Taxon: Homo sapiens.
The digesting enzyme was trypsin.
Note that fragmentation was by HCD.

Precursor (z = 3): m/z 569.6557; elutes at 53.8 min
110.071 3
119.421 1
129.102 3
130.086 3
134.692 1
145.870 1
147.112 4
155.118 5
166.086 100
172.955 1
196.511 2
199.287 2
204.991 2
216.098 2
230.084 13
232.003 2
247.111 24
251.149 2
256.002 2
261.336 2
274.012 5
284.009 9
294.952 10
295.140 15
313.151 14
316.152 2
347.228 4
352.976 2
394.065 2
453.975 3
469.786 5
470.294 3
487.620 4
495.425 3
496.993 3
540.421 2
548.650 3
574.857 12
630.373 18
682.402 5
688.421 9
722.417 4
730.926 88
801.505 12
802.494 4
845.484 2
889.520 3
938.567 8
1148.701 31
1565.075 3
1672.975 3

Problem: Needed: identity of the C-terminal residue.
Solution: Residue: lysine (K).

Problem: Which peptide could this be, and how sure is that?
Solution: VM(ox)PSQPLHIVLESLK [confident]

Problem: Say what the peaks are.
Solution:
y1: 147.112
y3: 347.228
y6: 688.421
y7: 801.505
y8: 938.567
y8^2: 469.786
y10: 1148.701
y10^2: 574.857
y12^2: 682.402
y13^2: 730.926
y13^3: 487.620
b2: 247.111
y1-H2O: 129.102
y1-NH3: 130.086
y11-NH3^2: 630.373
y13-NH3^2: 722.417
int SQ: 216.098
int LH: 251.149
int PSQ-H2O: 295.140
int PSQ: 313.151
imm H: 110.071